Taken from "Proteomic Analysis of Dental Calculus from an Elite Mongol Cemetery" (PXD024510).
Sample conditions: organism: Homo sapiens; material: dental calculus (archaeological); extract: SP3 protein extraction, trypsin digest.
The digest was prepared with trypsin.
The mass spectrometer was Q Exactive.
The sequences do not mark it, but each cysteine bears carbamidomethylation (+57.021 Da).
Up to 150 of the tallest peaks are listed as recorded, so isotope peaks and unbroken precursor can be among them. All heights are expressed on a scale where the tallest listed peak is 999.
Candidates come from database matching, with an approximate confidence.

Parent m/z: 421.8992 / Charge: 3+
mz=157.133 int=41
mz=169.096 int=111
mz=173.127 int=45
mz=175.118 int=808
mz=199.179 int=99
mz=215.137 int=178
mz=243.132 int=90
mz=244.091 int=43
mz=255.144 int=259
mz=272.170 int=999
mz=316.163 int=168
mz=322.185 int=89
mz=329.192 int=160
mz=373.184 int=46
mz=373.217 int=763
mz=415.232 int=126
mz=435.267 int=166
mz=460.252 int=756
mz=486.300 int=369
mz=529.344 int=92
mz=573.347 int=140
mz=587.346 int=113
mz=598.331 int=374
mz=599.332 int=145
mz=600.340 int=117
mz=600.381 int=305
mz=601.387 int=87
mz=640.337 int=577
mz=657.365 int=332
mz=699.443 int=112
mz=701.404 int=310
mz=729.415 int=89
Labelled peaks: y1 = 175.118, y2 = 272.170, y3 = 373.217, y4 = 486.300, y6 = 657.365, b4 = 460.252, y2-NH3 = 255.144, y6-NH3 = 640.337, internal PA = 169.096, internal LT = 215.137, internal PAF = 316.163, internal PAFG = 373.184
Possible sequences:
1. KYPAFGNLTPR [firm, 99%]
Elemental formula: C59H90N16O15; Calculated mass: 1262.6772 Da; Share of listed intensity explained: 66%; Backbone bonds with an ion: 6 of 10; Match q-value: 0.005; Precursor neutral mass: 1262.676 Da; Order taken from the database: K1-A4, G6-N7